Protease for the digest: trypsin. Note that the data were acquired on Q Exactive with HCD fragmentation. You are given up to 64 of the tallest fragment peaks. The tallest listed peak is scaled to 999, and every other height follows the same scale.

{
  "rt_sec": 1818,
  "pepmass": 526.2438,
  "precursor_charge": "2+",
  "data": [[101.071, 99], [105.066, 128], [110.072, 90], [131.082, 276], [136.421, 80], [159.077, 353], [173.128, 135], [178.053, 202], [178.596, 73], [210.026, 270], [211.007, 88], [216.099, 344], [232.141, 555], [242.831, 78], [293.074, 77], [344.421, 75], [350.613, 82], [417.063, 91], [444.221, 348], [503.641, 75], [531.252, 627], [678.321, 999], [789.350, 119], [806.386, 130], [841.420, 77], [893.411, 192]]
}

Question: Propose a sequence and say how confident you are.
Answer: SASQFSPDGR
Probability correct: 99%
Also possible: n/a

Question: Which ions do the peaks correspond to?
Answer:
101.071 → immonium Q
131.082 → a2
159.077 → b2
216.099 → internal SQ
232.141 → y2
444.221 → y4
531.252 → y5
678.321 → y6
789.350 → y7-NH3
806.386 → y7
893.411 → y8

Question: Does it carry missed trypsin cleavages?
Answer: None present.

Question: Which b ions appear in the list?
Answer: b2.

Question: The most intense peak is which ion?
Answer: That's y6 at m/z 678.321, in other words the last 6 residues (FSPDGR), charge 1+.